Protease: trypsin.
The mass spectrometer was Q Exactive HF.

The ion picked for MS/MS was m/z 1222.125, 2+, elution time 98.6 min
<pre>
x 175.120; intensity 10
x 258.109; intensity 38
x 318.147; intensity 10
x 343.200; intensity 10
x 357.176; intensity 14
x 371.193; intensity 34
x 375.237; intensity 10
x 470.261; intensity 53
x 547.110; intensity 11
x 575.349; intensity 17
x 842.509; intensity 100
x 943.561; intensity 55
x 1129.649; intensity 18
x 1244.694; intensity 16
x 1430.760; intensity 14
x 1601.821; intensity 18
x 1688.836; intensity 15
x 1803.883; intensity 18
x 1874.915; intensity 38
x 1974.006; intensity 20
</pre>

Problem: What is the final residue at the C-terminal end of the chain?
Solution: Arginine (R).

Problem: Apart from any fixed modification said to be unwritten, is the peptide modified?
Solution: No, there is none to report.

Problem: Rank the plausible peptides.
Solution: ADAIVVADSGNWDSVTPGLTVSLR
Probability: 0.99
Other candidates: -

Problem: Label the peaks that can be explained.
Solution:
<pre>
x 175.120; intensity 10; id y1
x 258.109; intensity 38; id b3
x 318.147; intensity 10; id unknown
x 343.200; intensity 10; id a4
x 357.176; intensity 14; id unknown
x 371.193; intensity 34; id b4
x 375.237; intensity 10; id y3
x 470.261; intensity 53; id b5
x 547.110; intensity 11; id unknown
x 575.349; intensity 17; id y5
x 842.509; intensity 100; id y8
x 943.561; intensity 55; id y9
x 1129.649; intensity 18; id y11
x 1244.694; intensity 16; id y12
x 1430.760; intensity 14; id y13
x 1601.821; intensity 18; id y15
x 1688.836; intensity 15; id y16
x 1803.883; intensity 18; id y17
x 1874.915; intensity 38; id y18
x 1974.006; intensity 20; id y19
</pre>

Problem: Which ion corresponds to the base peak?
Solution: What appears at m/z 842.509 is y8, namely the last 8 residues (PGLTVSLR), charge 1+.

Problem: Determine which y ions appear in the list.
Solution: y1, y3, y5, y8, y9, y11, y12, y13, y15, y16, y17, y18 and y19.

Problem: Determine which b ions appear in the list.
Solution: b3, b4 and b5.